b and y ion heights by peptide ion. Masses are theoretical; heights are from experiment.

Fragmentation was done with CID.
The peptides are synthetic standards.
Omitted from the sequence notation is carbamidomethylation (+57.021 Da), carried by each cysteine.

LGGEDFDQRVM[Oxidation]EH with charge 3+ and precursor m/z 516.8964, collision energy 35
156.077	3	y1
171.113	3	b2
228.134	1	b3
357.177	2	b4
408.195	19	y6^2
465.709	6	y7^2
472.204	4	b5
509.733	2	b9^2
531.223	2	y4
539.243	11	y8^2
596.756	21	y9^2
619.272	1	b6
632.785	2	b11^2
661.278	4	y10^2
687.324	2	y5
689.788	72	y11^2
697.306	6	b12^2
718.299	100	y12^2
734.299	7	b7
815.383	1	y6

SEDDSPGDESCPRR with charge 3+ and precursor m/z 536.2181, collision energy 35
217.082	10	b2
332.109	3	b3
402.693	4	y6^2
447.136	2	b4
580.759	7	y10^2
688.242	1	b7
695.786	100	y12^2

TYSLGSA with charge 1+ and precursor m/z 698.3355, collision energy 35
234.108	2	y3
265.118	12	b2
347.193	32	y4
352.150	22	b3
434.225	93	y5
465.234	26	b4
522.256	28	b5
609.288	100	b6

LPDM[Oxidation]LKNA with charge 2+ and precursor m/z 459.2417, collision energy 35
204.098	9	y2
211.144	5	b2
296.660	4	y5^2
326.171	8	b3
332.193	8	y3
354.173	4	y6^2
357.696	9	b6^2
402.700	100	y7^2
414.718	65	b7^2
445.277	19	y4
473.206	7	b4
586.291	15	b5
592.312	7	y5
707.339	17	y6
714.385	36	b6
804.392	20	y7
828.428	4	b7

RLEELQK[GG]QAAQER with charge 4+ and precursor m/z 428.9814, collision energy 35
175.119	10	y1
200.121	1	b3^2
216.614	4	y3^2
252.132	7	y4^2
264.642	2	b4^2
270.192	5	b2
287.651	4	y5^2
304.162	15	y2
315.502	2	y7^3
321.184	22	b5^2
337.858	3	b7^3
351.680	5	y6^2
358.188	12	y8^3
380.544	17	b8^3
385.214	19	b6^2
395.883	14	y9^3
399.235	11	b3
404.223	35	b9^3
432.220	2	y3
470.588	7	b11^3
472.749	53	y7^2
481.911	2	y11^3
503.257	15	y4
506.283	6	b7^2
513.602	8	b12^3
519.606	7	y12^3
528.278	100	b4
536.778	74	y8^2
570.312	14	b8^2
574.294	13	y5
593.320	9	y9^2
605.831	38	b9^2
641.362	28	b5
657.842	2	y10^2
702.353	1	y6
769.420	6	b6

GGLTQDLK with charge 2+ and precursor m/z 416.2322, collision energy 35
147.113	39	y1
228.134	18	b3
252.145	2	y4^2
260.197	27	y2
302.669	8	y5^2
329.182	31	b4
359.211	73	y6^2
375.224	26	y3
387.721	58	y7^2
457.241	11	b5
503.282	60	y4
572.267	12	b6
604.330	79	y5
685.352	100	b7
717.414	14	y6
774.436	2	y7

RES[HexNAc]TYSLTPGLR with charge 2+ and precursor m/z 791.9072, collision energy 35
286.151	7	b2
288.203	3	y2
345.224	2	y3
442.277	47	y4
464.206	2	b6^2
543.325	14	y5
576.262	3	b3
619.799	2	b9^2
649.335	4	y10^2
656.409	10	y6
677.310	5	b4
704.851	2	b11^2
743.441	17	y7
840.373	6	b5
906.504	21	y8
927.405	7	b6
1007.552	12	y9
1040.490	23	b7
1141.537	100	b8
1295.611	14	b10
1297.663	22	y10
1408.695	57	b11
1426.706	42	y11

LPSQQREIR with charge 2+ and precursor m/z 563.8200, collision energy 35
175.119	10	y1
211.144	2	b2
288.203	87	y2
415.236	2	y6^2
417.246	5	y3
420.222	3	b7^2
426.235	1	b4
458.752	12	y7^2
476.764	2	b8^2
507.278	15	y8^2
710.394	6	b6
839.437	100	b7
916.496	1	y7
952.521	18	b8

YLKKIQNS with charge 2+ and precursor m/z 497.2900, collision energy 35
220.093	8	y2
277.155	24	b2
348.151	6	y3
359.216	23	y6^2
387.747	2	b6^2
405.250	2	b3
415.758	19	y7^2
444.769	15	b7^2
461.235	3	y4
533.345	6	b4
589.330	29	y5
646.429	8	b5
717.425	100	y6
774.487	17	b6
830.509	5	y7

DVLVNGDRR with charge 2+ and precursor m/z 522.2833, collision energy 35
175.119	14	y1
215.103	13	b2
252.138	1	y4^2
309.159	1	y5^2
328.187	26	b3
331.220	82	y2
358.694	5	y6^2
415.236	10	y7^2
427.255	17	b4
464.770	100	y8^2
503.268	1	y4
541.298	3	b5
598.320	7	b6
617.311	4	y5
713.346	21	b7
716.380	2	y6
869.448	7	b8

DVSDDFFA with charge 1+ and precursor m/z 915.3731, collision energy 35
417.162	2	b4
532.189	3	b5
679.257	54	b6
701.278	8	y6
826.325	100	b7

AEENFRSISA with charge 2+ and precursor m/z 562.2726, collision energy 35
177.087	6	y2
201.087	10	b2
330.130	6	b3
340.690	2	y6^2
374.175	2	b6^2
377.203	1	y4
397.711	3	y7^2
417.691	3	b7^2
444.173	5	b4
462.233	11	y8^2
474.233	10	b8^2
517.749	100	b9^2
526.754	17	y9^2
533.304	15	y5
591.241	4	b5
680.373	12	y6
747.342	4	b6
794.416	8	y7
834.374	3	b7
923.458	10	y8
947.458	29	b8

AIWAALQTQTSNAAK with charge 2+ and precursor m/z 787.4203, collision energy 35
289.187	11	y3
371.208	11	b3
403.230	29	y4
442.245	22	b4
490.262	36	y5
513.282	57	b5
591.310	57	y6
626.366	82	b6
695.360	61	y13^2
719.368	45	y7
751.902	3	y14^2
754.425	46	b7
820.416	100	y8
855.472	39	b8
948.474	80	y9
983.531	26	b9
1061.559	50	y10
1084.579	28	b10
1132.596	30	y11
1171.611	17	b11
1203.633	11	y12
1285.654	9	b12
1356.691	18	b13
1389.712	3	y13
1427.728	20	b14

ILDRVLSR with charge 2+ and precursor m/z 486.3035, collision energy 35
175.119	13	y1
227.175	7	b2
262.151	6	y2
315.706	100	y5^2
342.202	2	b3
373.219	9	y6^2
375.235	10	y3
429.761	7	y7^2
474.303	21	y4
498.303	7	b4
597.372	5	b5
710.456	18	b6
745.432	1	y6
797.488	19	b7